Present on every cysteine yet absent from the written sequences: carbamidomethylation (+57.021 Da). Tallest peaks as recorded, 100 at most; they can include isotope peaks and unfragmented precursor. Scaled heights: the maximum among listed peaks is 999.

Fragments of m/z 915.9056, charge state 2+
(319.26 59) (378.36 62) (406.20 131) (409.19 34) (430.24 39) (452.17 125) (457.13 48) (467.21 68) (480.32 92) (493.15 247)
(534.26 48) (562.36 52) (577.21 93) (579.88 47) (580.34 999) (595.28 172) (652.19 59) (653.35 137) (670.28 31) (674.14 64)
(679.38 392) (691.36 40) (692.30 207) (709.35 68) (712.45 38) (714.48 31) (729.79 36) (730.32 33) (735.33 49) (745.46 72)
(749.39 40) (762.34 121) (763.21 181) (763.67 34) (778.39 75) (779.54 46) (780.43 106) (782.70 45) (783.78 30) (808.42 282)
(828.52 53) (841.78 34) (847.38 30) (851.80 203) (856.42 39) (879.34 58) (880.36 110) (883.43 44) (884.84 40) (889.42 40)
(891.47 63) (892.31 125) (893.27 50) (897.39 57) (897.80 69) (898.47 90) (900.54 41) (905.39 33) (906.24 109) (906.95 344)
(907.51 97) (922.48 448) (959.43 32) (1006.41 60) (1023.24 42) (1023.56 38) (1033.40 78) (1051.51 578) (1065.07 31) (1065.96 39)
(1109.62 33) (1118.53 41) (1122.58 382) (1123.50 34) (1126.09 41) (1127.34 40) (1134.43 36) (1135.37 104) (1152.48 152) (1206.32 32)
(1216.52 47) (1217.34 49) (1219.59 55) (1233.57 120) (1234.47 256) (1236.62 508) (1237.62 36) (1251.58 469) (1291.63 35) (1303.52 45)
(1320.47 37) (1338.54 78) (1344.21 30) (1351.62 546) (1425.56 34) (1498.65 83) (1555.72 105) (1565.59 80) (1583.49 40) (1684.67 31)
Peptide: AGFGFDNAENEVSSSATK
ID confidence: almost certain, 99%
Modifications: none
Monoisotopic mass: 1829.8068 Da
Explained intensity: 76%
Bond coverage: 15 of 17
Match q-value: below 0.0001
Protein: Choline transporter-like protein (AB1Y20_005572, A0AB34J654)
Position in protein: 706-723
Protein's organism: Prymnesium parvum
Precursor neutral mass: 1829.797 Da
Residues the ladder does not order: A16-K18
What each peak is:
319.26 → y(3)
406.20 → y(4)
493.15 → y(5)
580.34 → y(6)
679.38 → y(7)
808.42 → y(8)
922.48 → y(9)
1051.51 → y(10)
1122.58 → y(11)
1236.62 → y(12)
1351.62 → y(13)
1498.65 → y(14)
1555.72 → y(15)
778.39 → y(15)++
851.80 → y(16)++
880.36 → y(17)++
480.32 → b(5)
595.28 → b(6)
709.35 → b(7)
780.43 → b(8)
1023.56 → b(10)
1152.48 → b(11)
1251.58 → b(12)
1338.54 → b(13)
1425.56 → b(14)
905.39 → y(9)-NH3
1219.59 → y(12)-NH3
577.21 → b(6)-H2O
691.36 → b(7)-H2O
692.30 → b(7)-NH3
762.34 → b(8)-H2O
763.21 → b(8)-NH3
891.47 → b(9)-H2O
892.31 → b(9)-NH3
1006.41 → b(10)-NH3
1134.43 → b(11)-H2O
1135.37 → b(11)-NH3
1233.57 → b(12)-H2O
1234.47 → b(12)-NH3
1565.59 → b(16)-H2O
452.17 → a(5)
906.95 → precursor-H2O++
893.27 → b(9)-NH3 M+1
1123.50 → y(11) M+1
1237.62 → y(12) M+1

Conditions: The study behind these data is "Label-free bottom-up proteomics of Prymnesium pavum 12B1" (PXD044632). Sample species: Prymnesium parvum. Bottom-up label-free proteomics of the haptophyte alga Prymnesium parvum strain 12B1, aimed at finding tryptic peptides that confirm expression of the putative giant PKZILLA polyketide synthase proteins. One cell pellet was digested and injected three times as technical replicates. Sample conditions: strain: 12B1; material: lyophilized cell pellet; extract: tryptic peptides (urea/SDS lysate). enzyme=trypsin. The mass spectrometer used was Orbitrap Fusion, with CID as the fragmentation method. The fragment scans are low resolution (about ±0.5 m/z).